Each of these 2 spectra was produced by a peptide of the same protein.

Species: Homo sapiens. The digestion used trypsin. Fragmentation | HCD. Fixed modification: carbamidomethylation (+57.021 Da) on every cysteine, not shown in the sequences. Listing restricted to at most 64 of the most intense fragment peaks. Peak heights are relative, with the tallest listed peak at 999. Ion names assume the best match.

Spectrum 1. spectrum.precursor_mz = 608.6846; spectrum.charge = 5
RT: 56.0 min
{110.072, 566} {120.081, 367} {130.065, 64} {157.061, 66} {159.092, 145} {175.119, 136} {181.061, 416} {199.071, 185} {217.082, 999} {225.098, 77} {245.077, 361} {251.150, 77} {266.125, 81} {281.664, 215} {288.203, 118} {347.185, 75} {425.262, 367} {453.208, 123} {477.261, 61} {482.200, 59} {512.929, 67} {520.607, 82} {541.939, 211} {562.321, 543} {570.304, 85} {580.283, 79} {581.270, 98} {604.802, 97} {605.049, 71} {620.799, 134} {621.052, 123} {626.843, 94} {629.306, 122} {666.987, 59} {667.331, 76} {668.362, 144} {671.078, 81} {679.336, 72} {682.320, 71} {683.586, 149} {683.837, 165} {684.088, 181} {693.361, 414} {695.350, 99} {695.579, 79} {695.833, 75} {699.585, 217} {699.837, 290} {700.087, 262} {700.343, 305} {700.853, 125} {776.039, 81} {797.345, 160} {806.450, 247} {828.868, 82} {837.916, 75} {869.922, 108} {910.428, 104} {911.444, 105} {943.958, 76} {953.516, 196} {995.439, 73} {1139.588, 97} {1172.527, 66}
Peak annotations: 175.119 y1, 288.203 y2, 425.262 y3, 562.321 y4, 281.664 y4(2+), 693.361 y5, 347.185 y5(2+), 806.450 y6, 953.516 y7, 477.261 y7(2+), 1139.588 y8, 570.304 y8(2+), 626.843 y9(2+), 512.929 y11(3+), 541.939 y12(3+), 869.922 y13(2+), 580.283 y13(3+), 629.306 y14(3+), 245.077 b2, 837.916 y13-64(2+), 217.082 a2, 225.098 internal SH, 251.150 internal LH, 266.125 internal HQ, 453.208 internal DSLH, 482.200 internal HQTD, 110.072 imm. H, 120.081 imm. F, 159.092 imm. W
Suggested sequence: DEDSLHQTDLFDSHM[Oxidation]LWFLMHHLR (confidence 99%)

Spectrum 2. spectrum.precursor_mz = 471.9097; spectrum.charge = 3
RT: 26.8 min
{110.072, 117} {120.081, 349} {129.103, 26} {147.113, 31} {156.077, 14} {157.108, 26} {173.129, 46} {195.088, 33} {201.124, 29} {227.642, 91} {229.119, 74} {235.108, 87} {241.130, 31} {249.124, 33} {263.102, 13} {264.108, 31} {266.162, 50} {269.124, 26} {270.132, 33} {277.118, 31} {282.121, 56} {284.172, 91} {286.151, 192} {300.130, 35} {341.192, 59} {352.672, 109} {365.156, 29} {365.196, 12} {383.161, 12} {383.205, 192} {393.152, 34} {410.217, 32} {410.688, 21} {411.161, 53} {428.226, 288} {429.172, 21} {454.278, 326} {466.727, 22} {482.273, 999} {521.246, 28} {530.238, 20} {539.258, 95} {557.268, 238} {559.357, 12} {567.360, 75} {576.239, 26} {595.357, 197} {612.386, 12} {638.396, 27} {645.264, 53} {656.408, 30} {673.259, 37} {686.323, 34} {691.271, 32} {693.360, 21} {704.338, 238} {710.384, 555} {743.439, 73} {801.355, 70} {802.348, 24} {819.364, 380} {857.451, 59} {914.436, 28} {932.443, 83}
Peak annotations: 147.113 y1, 284.172 y2, 341.192 y3, 428.226 y4, 557.268 y5, 704.338 y6, 352.672 y6(2+), 819.364 y7, 932.443 y8, 466.727 y8(2+), 286.151 b2, 383.205 b3, 482.273 b4, 595.357 b5, 710.384 b6, 857.451 b7, 129.103 y1-18, 266.162 y2-18, 410.217 y4-18, 539.258 y5-18, 270.132 y5-18(2+), 686.323 y6-18, 801.355 y7-18, 914.436 y8-18, 269.124 b2-17, 365.196 b3-18, 693.360 b6-17, 454.278 a4, 567.360 a5, 195.088 internal GH, 201.124 internal LD-28, 229.119 internal LD, 235.108 internal DF-28, 249.124 internal FE-28, 263.102 internal DF, 264.108 internal SGH-18, 277.118 internal FE, 282.121 internal SGH, 411.161 internal ESGH, 110.072 imm. H, 120.081 imm. F
Suggested sequence: RQ[Deamidated]PVLDFESGHK (confidence 99%)

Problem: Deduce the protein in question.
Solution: DDB1- and CUL4-associated factor 8 (DCAF8, Q5TAQ9).

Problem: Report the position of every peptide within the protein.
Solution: RQPVLDFESGHK (225-236), DEDSLHQTDLFDSHMLWFLMHHLR (530-553).

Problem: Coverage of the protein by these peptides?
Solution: The sequence coverage is 36 of 597 residues, equal to 6%.